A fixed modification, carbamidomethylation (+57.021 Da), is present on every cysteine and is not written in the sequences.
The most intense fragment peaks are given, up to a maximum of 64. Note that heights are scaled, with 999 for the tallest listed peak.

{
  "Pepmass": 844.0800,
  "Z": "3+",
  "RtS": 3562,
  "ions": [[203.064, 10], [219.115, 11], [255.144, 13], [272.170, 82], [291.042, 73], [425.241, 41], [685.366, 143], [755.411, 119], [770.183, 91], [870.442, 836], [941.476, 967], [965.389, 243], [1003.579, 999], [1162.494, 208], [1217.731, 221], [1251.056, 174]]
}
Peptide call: M[Oxidation]VGTASWTDPVLDSLADANAQVPR
ID confidence: 0.90
PTMs: oxidation on M1
Formula: C108H172N30O38S
Mass error: +0.5 ppm
Share of listed intensity explained: 55%
Backbone bonds with an ion: 5 of 23
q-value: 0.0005
From protein: Fe3+-siderophore ABC transporter,substrate binding protein (CMN_00335, A0AAI8ZG53)
Species: Clavibacter nebraskensis
Fragment ions: y9 at 941.476, y8 at 870.442, b9 at 965.389, y7 at 755.411, y2 at 272.170, int. DPVL at 425.241, y2-NH3 at 255.144, a2 at 219.115, int. DS at 203.064

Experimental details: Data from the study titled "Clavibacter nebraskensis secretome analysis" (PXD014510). The material is from Clavibacter nebraskensis NCPPB 2581. Experimental condition: material: bacterial secretome; strain: DOAB232 (weakly aggressive); medium: tomato xylem sap (non-host). Protease: trypsin. The instrument in this experiment was Q Exactive.